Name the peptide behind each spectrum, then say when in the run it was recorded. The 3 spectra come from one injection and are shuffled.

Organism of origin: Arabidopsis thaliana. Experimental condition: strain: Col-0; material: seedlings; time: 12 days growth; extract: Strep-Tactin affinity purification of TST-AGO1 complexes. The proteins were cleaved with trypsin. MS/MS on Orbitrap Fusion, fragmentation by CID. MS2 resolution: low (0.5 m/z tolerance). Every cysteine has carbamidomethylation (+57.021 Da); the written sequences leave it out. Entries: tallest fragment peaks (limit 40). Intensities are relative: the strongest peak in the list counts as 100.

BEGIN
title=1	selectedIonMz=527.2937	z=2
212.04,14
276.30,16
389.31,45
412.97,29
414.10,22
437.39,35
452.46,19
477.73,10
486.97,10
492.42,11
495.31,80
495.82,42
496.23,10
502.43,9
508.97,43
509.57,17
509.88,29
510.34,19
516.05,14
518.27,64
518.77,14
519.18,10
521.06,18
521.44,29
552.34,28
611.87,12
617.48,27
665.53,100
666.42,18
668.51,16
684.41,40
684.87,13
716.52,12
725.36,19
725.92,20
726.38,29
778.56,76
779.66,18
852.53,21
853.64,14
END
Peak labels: {"y3": 437.39, "y4": 552.34, "y5": 665.53, "y6": 778.56, "b2": 276.30, "b3": 389.31, "b4": 502.43, "b5": 617.48, "b6": 716.52, "p-H2O++": 518.27, "y5 isotope": 666.42, "y6 isotope": 779.66}
Peptide call: M[Oxidation]KLLDVYR
Certainty: 99%
Elution time: 34.0 minutes

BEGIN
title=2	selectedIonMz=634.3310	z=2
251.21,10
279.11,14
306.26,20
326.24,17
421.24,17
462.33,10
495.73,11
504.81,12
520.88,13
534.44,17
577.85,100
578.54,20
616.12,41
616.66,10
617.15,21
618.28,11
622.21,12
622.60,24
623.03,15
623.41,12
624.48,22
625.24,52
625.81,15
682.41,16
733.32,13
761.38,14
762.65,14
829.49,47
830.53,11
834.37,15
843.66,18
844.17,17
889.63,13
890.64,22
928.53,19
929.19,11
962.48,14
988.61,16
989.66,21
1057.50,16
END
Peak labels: {"y5": 682.41, "y6": 829.49, "y7": 928.53, "y8": 1057.50, "y9++": 577.85, "b4-H2O": 421.24, "p-H2O++": 625.24, "y6 isotope": 830.53}
Peptide call: LPEVFCLAYR
Certainty: 99%
Elution time: 59.6 minutes

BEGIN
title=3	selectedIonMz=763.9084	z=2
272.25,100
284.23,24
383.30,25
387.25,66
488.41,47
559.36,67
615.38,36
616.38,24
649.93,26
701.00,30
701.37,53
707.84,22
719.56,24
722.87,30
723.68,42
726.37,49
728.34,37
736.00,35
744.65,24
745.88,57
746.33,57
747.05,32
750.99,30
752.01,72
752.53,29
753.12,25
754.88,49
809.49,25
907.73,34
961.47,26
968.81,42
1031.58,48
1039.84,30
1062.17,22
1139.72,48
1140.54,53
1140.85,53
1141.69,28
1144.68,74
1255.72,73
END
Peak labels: {"y2": 272.25, "y3": 387.25, "y4": 488.41, "y5": 559.36, "y9": 1031.58, "y10": 1144.68, "b3": 284.23, "b4": 383.30, "b7": 726.37, "b10": 1039.84, "b11": 1140.54, "b12": 1255.72, "p-H2O++": 754.88}
Peptide call: GLLVIDDELATDPR
Certainty: 99%
Elution time: 59.5 minutes